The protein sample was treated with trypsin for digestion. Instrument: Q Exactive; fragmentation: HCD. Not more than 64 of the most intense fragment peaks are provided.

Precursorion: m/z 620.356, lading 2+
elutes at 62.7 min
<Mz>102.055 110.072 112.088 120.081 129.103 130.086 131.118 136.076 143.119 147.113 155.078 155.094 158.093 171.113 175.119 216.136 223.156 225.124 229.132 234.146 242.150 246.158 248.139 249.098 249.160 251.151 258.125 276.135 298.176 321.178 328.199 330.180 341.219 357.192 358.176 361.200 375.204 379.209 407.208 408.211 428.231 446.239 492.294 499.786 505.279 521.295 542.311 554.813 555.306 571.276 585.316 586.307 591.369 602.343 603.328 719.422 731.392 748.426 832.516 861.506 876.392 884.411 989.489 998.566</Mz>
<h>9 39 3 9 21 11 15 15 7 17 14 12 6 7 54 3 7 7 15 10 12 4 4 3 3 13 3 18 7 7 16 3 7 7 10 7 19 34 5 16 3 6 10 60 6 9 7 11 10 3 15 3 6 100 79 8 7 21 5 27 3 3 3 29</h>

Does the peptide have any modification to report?
No, nothing to report.

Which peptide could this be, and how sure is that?
LQHLQVISSSK (prob. 0.99)

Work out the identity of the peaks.
147.113 y1 +K
234.146 y2 +S
321.178 y3 +S
408.211 y4 +S
521.295 y5 +I
748.426 y7 +QV
861.506 y8 +L
998.566 y9 +H
499.786 y9^2+
242.150 b2 +LQ
379.209 b3 +H
492.294 b4 +L
719.422 b6 +QV
129.103 y1-18
130.086 y1-17
216.136 y2-18
731.392 y7-17
554.813 y10-18^2+
555.306 y10-17^2+
225.124 b2-17
361.200 b3-18
602.343 b5-18
603.328 b5-17
223.156 int HL-28
251.151 int HL
341.219 int LQV
110.072 imm H

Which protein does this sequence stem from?
Phosphatidylinositol glycan anchor biosynthesis class Q (PIGQ, A0A8V0ZAD5, Gallus gallus), residues 496 to 506.